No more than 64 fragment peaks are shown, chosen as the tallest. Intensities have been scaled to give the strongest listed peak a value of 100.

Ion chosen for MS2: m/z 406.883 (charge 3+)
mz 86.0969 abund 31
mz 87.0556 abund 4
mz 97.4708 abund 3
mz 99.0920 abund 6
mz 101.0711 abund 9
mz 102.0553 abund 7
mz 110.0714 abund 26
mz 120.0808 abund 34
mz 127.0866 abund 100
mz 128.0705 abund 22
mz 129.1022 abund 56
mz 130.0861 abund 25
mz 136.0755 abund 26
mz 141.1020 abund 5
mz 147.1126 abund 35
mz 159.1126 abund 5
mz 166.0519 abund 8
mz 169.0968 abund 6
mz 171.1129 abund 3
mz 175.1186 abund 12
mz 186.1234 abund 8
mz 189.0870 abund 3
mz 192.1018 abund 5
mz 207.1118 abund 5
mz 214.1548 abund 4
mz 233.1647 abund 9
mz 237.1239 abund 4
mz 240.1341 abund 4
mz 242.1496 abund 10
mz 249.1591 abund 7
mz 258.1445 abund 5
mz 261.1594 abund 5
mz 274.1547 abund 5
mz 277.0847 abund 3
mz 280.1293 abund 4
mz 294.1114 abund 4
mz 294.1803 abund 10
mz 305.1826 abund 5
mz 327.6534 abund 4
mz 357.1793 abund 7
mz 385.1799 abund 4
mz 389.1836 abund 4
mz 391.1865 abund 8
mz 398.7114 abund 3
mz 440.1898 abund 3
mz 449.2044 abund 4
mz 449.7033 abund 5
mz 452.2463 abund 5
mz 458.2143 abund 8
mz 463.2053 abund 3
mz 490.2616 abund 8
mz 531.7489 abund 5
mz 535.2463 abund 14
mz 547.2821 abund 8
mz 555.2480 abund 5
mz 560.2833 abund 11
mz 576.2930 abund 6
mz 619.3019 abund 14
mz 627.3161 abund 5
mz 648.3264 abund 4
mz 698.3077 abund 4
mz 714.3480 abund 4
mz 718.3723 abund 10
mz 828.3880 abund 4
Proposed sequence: VSEK[Carbamidomethyl]VGGAEGTK
Match probability: 85%
Not ruled out: something else - 15%
Share of listed intensity explained: 26%
Precursor neutral mass: 1217.627 Da
Order not fixed by the main ion series: S2-E3, G6-E9, G10-T11
Assignments: 129.1022: y1-18, 147.1126: y1, 130.0861: y1-17, 619.3019: y7, 560.2833: y11^2, 718.3723: y8, 102.0553: Imm-E, 169.0968: b2-18, 305.1826: y3, 452.2463: y9^2, 159.1126: a2

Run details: The sample was taken from Mus musculus. The sample: genotype: wild type. Digest: trypsin. The instrument was Q Exactive Plus, and the fragmentation method was HCD.